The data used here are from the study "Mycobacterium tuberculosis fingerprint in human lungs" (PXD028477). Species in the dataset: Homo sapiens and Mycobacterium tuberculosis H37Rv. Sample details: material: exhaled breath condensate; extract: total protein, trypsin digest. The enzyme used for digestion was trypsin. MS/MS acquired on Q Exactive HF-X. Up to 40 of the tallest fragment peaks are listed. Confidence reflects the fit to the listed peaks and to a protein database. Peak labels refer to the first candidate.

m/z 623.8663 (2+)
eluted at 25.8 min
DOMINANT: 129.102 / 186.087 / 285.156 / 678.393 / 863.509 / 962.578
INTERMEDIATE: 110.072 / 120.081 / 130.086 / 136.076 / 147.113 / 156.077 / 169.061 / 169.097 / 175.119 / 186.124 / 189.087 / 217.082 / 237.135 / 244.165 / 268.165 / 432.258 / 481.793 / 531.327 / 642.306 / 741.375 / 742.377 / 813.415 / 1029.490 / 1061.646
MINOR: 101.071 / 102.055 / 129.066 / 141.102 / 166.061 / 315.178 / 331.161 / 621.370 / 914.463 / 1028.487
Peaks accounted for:
imm(Q): 101.071
imm(F): 120.081
b2-NH3: 169.061
y1: 175.119
b2: 186.087
b3: 285.156
y7^2: 432.258
y8^2: 481.793
y9^2: 531.327
y5: 621.370
y6: 678.393
y7: 863.509
y8: 962.578
y9: 1061.646
Proposed peptides: {"GQVVK[Carbamidomethyl]GSVFLR": "90%"}
Modified residues: carbamidomethylation on K5; Monoisotopic mass: 1245.7194 Da; Cleavages seen: 6 of 10; Neutral mass: 1245.718 Da